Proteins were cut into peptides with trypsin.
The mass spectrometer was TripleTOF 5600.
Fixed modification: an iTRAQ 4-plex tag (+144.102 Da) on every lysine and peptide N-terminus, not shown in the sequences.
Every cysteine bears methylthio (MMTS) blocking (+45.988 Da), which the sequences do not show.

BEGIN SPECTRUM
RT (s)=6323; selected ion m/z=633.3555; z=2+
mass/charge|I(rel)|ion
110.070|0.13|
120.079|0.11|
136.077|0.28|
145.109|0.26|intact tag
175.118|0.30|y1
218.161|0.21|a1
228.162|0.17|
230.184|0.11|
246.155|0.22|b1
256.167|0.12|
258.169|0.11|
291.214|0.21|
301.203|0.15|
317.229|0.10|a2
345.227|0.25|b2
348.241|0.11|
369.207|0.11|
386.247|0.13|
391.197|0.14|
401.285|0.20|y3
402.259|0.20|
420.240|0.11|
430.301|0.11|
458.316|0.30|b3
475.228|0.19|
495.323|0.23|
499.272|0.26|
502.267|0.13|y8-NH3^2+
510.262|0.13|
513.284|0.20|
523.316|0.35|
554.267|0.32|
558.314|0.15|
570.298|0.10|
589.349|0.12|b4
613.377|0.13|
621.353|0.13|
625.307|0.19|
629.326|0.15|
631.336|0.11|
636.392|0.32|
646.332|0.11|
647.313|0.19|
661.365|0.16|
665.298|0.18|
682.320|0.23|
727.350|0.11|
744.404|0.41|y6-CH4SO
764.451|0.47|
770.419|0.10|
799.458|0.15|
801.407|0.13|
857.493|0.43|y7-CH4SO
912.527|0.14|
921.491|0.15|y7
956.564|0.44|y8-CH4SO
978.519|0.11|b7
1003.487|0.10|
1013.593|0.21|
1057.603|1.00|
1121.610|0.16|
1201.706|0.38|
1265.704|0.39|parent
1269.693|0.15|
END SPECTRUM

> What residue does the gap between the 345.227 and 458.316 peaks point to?
Spacing 113.089 -> leucine or isoleucine (L/I), residue mass 113.084.

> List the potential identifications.
TVLMM[Oxidation]ELIR
Chance of being right: 85%
Alternative assignments: TVLM[Oxidation]MELIR (10%)
Probable second peptide in the scan: FFADQKPFPYGTYQYTDR, charge 4, m/z 633.82; its peaks: 391.20: y3, 625.31: b4, 682.32: y5, 1269.69: b8